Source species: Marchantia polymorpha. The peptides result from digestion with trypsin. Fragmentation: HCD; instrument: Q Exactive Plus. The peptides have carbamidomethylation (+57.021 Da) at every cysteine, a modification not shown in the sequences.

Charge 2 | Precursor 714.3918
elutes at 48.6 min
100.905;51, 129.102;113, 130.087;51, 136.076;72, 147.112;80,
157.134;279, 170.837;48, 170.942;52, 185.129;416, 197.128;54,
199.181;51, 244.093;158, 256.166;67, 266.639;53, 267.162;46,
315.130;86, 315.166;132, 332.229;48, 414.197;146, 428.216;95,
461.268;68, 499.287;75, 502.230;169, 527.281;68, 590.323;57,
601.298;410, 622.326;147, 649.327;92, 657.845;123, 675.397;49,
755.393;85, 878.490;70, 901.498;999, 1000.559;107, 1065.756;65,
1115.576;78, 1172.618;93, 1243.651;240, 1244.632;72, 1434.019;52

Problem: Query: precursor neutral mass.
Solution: Computed: 1426.769 Da. Method: (m/z − 1.00728) × 2.

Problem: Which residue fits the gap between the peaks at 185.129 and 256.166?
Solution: Measured gap 71.037 versus residue mass 71.037: a match to alanine (A).

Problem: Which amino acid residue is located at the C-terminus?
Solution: Residue: lysine (K).

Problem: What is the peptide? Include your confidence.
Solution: IAAGDVPETIEGKK (high)

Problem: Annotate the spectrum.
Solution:
| m/z | ion |
|---|---|
| 129.102 | y1-H2O+ |
| 130.087 | y1-NH3+ |
| 147.112 | y1+ |
| 157.134 | a2+ |
| 185.129 | b2+ |
| 197.128 | int(VP) |
| 244.093 | int(AGD) |
| 256.166 | b3+ |
| 315.130 | int(AAGD) |
| 315.166 | int(EGK) |
| 332.229 | y3+ |
| 428.216 | b5+ |
| 461.268 | y4+ |
| 499.287 | a6+ |
| 527.281 | b6+ |
| 622.326 | y12++ |
| 649.327 | y13-NH3++ |
| 657.845 | y13++ |
| 675.397 | y6+ |
| 901.498 | y8+ |
| 1000.559 | y9+ |
| 1115.576 | y10+ |
| 1172.618 | y11+ |
| 1243.651 | y12+ |

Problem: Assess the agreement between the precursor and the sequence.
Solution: The m/z should be 714.3907 in theory, so the error is +1.6 ppm.

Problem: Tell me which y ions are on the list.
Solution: y1, y3, y4, y6, y8, y9, y10, y11, y12 and y13.

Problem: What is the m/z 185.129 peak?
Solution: Ion b2+ is the peak at m/z 185.129: the first 2 residues (IA), charge 1+.